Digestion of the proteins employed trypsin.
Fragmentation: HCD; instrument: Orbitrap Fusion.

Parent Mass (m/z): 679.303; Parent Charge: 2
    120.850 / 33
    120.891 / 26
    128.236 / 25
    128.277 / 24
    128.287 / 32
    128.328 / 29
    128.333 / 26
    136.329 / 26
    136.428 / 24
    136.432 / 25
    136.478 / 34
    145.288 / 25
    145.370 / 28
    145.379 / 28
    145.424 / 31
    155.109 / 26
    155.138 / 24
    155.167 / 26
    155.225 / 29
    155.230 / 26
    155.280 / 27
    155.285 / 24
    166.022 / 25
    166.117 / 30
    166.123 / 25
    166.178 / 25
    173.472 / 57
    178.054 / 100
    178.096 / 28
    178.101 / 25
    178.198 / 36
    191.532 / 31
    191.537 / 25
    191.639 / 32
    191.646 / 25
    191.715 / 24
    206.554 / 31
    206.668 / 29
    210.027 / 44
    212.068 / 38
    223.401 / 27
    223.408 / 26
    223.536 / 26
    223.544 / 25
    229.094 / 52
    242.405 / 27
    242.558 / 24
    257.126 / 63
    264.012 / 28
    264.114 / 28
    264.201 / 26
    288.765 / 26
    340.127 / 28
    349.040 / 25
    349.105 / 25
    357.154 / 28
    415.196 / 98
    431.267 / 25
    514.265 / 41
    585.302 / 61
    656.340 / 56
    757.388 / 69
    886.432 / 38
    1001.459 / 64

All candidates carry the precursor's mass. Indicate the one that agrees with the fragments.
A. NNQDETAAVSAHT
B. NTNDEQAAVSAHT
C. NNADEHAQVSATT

Candidate A. For the b and y ions, the match counts are 10 for A, 5 for B and 1 for C.

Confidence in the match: 0.99
Fragment matches: 415.20 is y4; 757.39 is y8; 1001.46 is y10; 257.13 is y2; 585.30 is y6; 656.34 is y7; 229.09 is b2; 514.27 is y5; 212.07 is b2-NH3; 886.43 is y9; 340.13 is b3-NH3; 357.15 is b3